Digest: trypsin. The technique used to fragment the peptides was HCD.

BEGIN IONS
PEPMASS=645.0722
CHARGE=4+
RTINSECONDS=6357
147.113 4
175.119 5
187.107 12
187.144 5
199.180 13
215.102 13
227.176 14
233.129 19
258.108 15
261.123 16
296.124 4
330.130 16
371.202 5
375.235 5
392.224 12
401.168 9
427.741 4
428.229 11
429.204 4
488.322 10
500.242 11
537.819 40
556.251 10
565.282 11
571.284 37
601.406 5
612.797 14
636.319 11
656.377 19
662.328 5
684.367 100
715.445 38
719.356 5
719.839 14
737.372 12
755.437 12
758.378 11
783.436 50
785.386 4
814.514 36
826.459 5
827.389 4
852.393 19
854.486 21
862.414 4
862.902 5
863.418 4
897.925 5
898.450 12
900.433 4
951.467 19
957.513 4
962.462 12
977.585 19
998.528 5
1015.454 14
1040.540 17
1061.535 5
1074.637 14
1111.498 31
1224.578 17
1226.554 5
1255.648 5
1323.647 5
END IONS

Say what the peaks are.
{"147.113": "y1+", "187.107": "internal DV-CO", "215.102": "internal DV", "258.108": "internal AAD", "330.130": "internal DVD", "371.202": "b3+", "392.224": "b7++", "401.168": "internal ADVD", "427.741": "b8++", "428.229": "y4+", "500.242": "b4+", "556.251": "y10++", "565.282": "y5+", "571.284": "b5+", "612.797": "y11++", "636.319": "y6+", "656.377": "a6+", "662.328": "y12++", "684.367": "b6+", "719.356": "y7-H2O+", "719.839": "y13++", "737.372": "y7+", "755.437": "a7+", "783.436": "b7+", "852.393": "y8+", "854.486": "b8+", "862.414": "y16++", "897.925": "y17++", "951.467": "y9+", "962.462": "b18-H2O++", "1040.540": "b10+", "1111.498": "y10+", "1224.578": "y11+", "1323.647": "y12+"}

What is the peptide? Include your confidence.
DRVEALVAADVDVLC[Carbamidomethyl]VDTAHGHSK
Confidence: 99%
Likely interfering peptide: ESPYVNLIVTR/2 at m/z 645.86, with y1+ 175.119, y3+ 375.235, y4+ 488.322, y5+ 601.406, y6+ 715.445, y7+ 814.514, y8+ 977.585, y9+ 1074.637